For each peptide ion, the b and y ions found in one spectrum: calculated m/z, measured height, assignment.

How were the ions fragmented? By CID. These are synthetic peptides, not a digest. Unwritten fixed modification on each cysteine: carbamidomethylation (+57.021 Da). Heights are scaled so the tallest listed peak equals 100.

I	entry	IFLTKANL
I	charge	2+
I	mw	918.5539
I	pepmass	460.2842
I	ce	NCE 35
MZ	intensity	Annotation
261.160	48	b2
330.208	1	y6(2+)
374.244	8	b3
394.737	4	b7(2+)
403.742	3	y7(2+)
445.277	4	y4
475.292	2	b4
546.325	22	y5
659.409	100	y6
788.466	3	b7
806.477	8	y7
//

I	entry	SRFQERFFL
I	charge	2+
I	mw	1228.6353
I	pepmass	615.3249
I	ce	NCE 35
MZ	intensity	Annotation
244.140	23	b2
279.170	23	y2
391.209	8	b3
402.709	100	b6(2+)
476.243	38	b7(2+)
519.267	38	b4
549.778	92	b8(2+)
571.809	8	y8(2+)
582.340	92	y4
648.310	77	b5
711.382	31	y5
839.441	31	y6
986.509	100	y7
//

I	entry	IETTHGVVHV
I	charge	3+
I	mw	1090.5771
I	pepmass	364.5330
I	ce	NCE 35
MZ	intensity	Annotation
118.086	2	y1
227.145	3	y4(2+)
243.134	23	b2
255.145	1	y2
291.648	4	b5(2+)
324.185	10	y6(2+)
344.182	4	b3
354.214	2	y3
374.709	3	y7(2+)
425.233	100	y8(2+)
453.282	1	y4
487.756	13	b9(2+)
489.754	80	y9(2+)
510.303	6	y5
647.362	1	y6
//

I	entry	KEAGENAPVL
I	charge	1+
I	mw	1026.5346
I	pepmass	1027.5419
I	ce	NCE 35
MZ	intensity	Annotation
328.223	5	y3
329.182	2	b3
399.260	1	y4
515.246	11	b5
629.289	15	b6
699.367	1	y7
700.326	100	b7
770.404	5	y8
797.379	6	b8
896.447	58	b9
899.447	5	y9
//

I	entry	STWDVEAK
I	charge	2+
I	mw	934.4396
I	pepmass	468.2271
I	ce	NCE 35
MZ	intensity	Annotation
189.087	27	b2
218.150	5	y2
347.193	4	y3
374.187	15	y6(2+)
375.166	5	b3
424.711	3	y7(2+)
446.261	4	y4
490.193	3	b4
561.288	14	y5
589.262	3	b5
718.304	3	b6
747.367	100	y6
789.341	1	b7
//

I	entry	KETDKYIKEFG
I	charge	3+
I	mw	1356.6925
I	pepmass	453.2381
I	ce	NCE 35
MZ	intensity	Annotation
223.108	11	y2
240.626	9	y4(2+)
258.145	4	b2
297.168	4	y5(2+)
352.150	9	y3
359.193	6	b3
378.700	96	y6(2+)
383.193	21	b6(2+)
439.735	19	b7(2+)
442.747	55	y7(2+)
474.219	21	b4
480.245	55	y4
500.261	17	y8(2+)
503.782	11	b8(2+)
550.785	53	y9(2+)
568.303	13	b9(2+)
593.329	100	y5
602.314	47	b5
615.306	49	y10(2+)
641.838	21	b10(2+)
756.393	30	y6
878.462	2	b7
//

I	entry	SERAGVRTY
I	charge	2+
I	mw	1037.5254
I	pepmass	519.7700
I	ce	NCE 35
MZ	intensity	Annotation
182.081	8	y1
217.082	8	b2
283.129	11	y2
373.183	17	b3
378.709	45	b7(2+)
411.733	100	y7(2+)
429.233	25	b8(2+)
439.230	51	y3
444.220	5	b4
476.254	3	y8(2+)
501.242	11	b5
538.298	4	y4
595.320	27	y5
600.310	17	b6
666.357	43	y6
822.458	2	y7
//

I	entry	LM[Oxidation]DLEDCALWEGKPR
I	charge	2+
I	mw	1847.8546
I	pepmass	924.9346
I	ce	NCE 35
MZ	intensity	Annotation
272.172	4	y2
376.154	3	b3
457.288	10	y4
586.331	9	y5
733.307	5	b6
737.361	7	y12(2+)
772.410	16	y6
794.875	4	y13(2+)
868.393	1	y14(2+)
885.494	7	y7
893.338	100	b7
956.531	4	y8
964.375	2	b8
1077.459	3	b9
1116.562	14	y9
1231.589	7	y10
1263.538	2	b10
1360.631	4	y11
1392.581	2	b11
1577.697	2	b13
1588.742	2	y13
//

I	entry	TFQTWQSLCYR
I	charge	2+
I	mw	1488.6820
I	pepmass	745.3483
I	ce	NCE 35
MZ	intensity	Annotation
249.123	5	b2
338.182	10	y2
377.182	10	b3
413.697	5	y6(2+)
478.230	24	b4
498.213	57	y3
557.261	12	y8(2+)
611.297	24	y4
621.290	88	y9(2+)
664.309	29	b5
694.824	7	y10(2+)
698.329	64	y5
792.367	21	b6
826.388	100	y6
879.400	7	b7
992.484	12	b8
1012.467	71	y7
1113.515	48	y8
1152.514	5	b9
1241.573	19	y9
1315.578	5	b10
//

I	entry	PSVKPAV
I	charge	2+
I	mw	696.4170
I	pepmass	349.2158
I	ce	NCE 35
MZ	intensity	Annotation
118.086	8	y1
185.092	34	b2
189.123	3	y2
255.158	1	b5(2+)
284.160	7	b3
286.176	32	y3
290.676	55	b6(2+)
412.255	6	b4
414.271	19	y4
509.308	3	b5
513.340	82	y5
580.345	22	b6
600.372	100	y6
//

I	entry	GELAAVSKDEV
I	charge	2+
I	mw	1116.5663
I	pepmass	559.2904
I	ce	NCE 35
MZ	intensity	Annotation
187.071	6	b2
247.129	3	y2
300.155	18	b3
362.156	5	y3
371.193	22	b4
409.716	1	y8(2+)
436.230	5	b9(2+)
442.230	35	b5
466.258	16	y9(2+)
490.251	28	y4
500.751	100	b10(2+)
530.780	2	y10(2+)
541.298	80	b6
577.283	89	y5
628.330	22	b7
676.351	61	y6
747.388	52	y7
756.425	14	b8
818.425	26	y8
871.452	19	b9
931.509	7	y9
1000.495	73	b10
//

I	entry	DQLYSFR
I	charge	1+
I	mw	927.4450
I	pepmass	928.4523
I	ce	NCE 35
MZ	intensity	Annotation
357.177	2	b3
572.283	2	y4
685.367	3	y5
813.425	100	y6
//